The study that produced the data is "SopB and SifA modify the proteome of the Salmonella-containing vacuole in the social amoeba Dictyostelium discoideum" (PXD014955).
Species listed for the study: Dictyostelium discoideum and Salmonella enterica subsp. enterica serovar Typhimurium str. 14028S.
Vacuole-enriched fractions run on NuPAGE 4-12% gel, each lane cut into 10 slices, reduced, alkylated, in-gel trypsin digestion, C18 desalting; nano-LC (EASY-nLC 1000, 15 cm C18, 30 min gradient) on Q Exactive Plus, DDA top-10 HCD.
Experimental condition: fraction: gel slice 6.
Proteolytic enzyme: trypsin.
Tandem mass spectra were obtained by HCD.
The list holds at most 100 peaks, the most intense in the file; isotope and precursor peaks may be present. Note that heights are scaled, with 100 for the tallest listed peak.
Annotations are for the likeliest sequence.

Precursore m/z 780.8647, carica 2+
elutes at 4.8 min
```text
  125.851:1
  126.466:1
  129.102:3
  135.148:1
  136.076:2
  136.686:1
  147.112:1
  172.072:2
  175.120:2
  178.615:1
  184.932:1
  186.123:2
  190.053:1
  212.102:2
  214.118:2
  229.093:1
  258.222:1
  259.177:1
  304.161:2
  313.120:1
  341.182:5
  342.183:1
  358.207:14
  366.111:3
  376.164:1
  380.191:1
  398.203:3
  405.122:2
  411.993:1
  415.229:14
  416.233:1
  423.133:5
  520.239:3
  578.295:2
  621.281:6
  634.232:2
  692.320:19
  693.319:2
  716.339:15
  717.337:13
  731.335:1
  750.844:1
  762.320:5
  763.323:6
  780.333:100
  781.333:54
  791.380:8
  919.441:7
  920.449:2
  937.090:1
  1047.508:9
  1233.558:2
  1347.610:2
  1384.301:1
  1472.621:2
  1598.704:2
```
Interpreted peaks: y1 +R at 175.12, y2 +E at 304.16, y4 +SE at 520.24, y5 +T at 621.28, y6 +A at 692.32, y7 +V at 791.38, y8 +Q at 919.44, y9 +Q at 1047.51, y11 +GE at 1233.56, y12 +N at 1347.61, y13++ +N at 731.34, b2 +VN at 214.12, a2 at 186.12, y6 isotope at 693.32, y8 isotope at 920.45
Likeliest peptide: VNNGEQQVATSEER (prob. 99%)
Modified residues: none
Backbone bonds with an ion: 11 of 13
Source protein: Uncharacterized protein DDB_G0288133 (DDB_G0288133, Q54JD4)
Location: 63-76
Organism: Dictyostelium discoideum
Neutral mass: 1559.715 Da